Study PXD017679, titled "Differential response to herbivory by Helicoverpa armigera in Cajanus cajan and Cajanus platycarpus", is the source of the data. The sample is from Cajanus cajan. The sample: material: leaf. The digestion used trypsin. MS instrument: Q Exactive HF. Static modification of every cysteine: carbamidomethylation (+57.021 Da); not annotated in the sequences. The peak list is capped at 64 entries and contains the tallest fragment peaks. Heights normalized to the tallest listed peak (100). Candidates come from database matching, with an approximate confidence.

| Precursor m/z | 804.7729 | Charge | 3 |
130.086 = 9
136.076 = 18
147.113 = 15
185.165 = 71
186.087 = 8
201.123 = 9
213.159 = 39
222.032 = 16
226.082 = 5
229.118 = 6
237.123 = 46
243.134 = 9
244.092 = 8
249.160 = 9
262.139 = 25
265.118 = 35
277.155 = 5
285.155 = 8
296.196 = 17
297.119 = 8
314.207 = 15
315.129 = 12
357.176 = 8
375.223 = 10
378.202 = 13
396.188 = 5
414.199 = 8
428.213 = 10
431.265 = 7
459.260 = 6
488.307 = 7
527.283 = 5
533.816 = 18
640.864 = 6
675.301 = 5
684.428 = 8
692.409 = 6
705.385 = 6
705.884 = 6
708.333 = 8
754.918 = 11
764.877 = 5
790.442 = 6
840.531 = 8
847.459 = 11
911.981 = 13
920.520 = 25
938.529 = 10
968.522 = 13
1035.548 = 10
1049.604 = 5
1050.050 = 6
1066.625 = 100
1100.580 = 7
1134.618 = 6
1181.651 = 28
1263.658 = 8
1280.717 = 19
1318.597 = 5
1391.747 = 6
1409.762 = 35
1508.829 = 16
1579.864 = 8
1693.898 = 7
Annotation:
1066.625 → y9
185.165 → a2
237.123 → internal-TY-CO
213.159 → b2
265.118 → internal-TY
1409.762 → y12
1181.651 → y10
262.139 → y2
1280.717 → y11
136.076 → Y immonium
533.816 → y9 2+
296.196 → b3-H2O
1508.829 → y13
147.113 → y1
314.207 → b3
911.981 → y16 2+
378.202 → internal-TYL
968.522 → y17 2+
315.129 → internal-ENA
847.459 → y15 2+
754.918 → y13 2+
375.223 → y3
428.213 → internal-LENA
130.086 → y1-NH3
249.160 → internal-YL-CO
201.123 → internal-VT
243.134 → internal-LE
414.199 → internal-ENAV
357.176 → internal-LEN
684.428 → y6
285.155 → internal-NAV
840.531 → y7
186.087 → internal-NA
297.119 → internal-ENA-H2O
1579.864 → y14
244.092 → internal-EN
1693.898 → y15
1100.580 → y19 2+
488.307 → y4
692.409 → internal-PERPVL
705.884 → y12 2+ isotope
459.260 → b4-H2O
705.385 → y12 2+
1050.050 → y18 2+
1391.747 → y12-H2O
229.118 → internal-VE
790.442 → y14 2+
640.864 → y11 2+
226.082 → internal-EN-H2O
277.155 → internal-YL
1049.604 → y9-NH3
Best match: LVTYLENAVEVDPERPVLIDK
Match confidence: 0.99
Other possibilities: none
Modified residues: none
Molecular formula: C109H178N26O35
Monoisotopic mass: 2411.2948 Da
Precursor mass error: +0.9 ppm
Share of listed intensity explained: 87%
Cleavages seen: 17 of 20